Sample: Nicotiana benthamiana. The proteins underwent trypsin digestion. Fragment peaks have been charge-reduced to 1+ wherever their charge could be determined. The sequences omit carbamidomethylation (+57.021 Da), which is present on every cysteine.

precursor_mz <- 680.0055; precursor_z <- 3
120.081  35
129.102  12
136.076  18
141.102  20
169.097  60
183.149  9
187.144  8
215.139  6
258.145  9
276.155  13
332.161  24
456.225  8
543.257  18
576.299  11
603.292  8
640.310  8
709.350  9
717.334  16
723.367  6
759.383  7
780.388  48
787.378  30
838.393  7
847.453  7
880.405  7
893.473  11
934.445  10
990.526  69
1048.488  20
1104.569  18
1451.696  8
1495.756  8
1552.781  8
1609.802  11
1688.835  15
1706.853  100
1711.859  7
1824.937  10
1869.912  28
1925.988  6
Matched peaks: 120.08 is immonium F, 129.10 is y1-H2O, 136.08 is immonium Y, 141.10 is a2, 169.10 is b2, 258.15 is y2-H2O, 276.16 is y2, 332.16 is b3, 456.23 is PGGPF internal, 543.26 is b6, 576.30 is y5, 603.29 is PFFNP internal, 640.31 is b7, 723.37 is y6, 759.38 is a8, 780.39 is y7, 787.38 is b8, 893.47 is y8, 934.45 is b9, 990.53 is y9, 1048.49 is b10, 1104.57 is y10, 1495.76 is y13, 1552.78 is y14, 1609.80 is y15, 1688.84 is y16-H2O, 1706.85 is y16, 1869.91 is y17
Shortlist:
1) PAYPGGPFFNPLGFGKDEK, 99%
Formula: C98H136N22O26 | Precursor mass error: -2.4 ppm | Intensity explained: 87% | Bonds covered: 14 of 18 | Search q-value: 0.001 | Termini: one end was not made by the enzyme | Residues the ladder does not order: P1-A2, G15-D17, E18-K19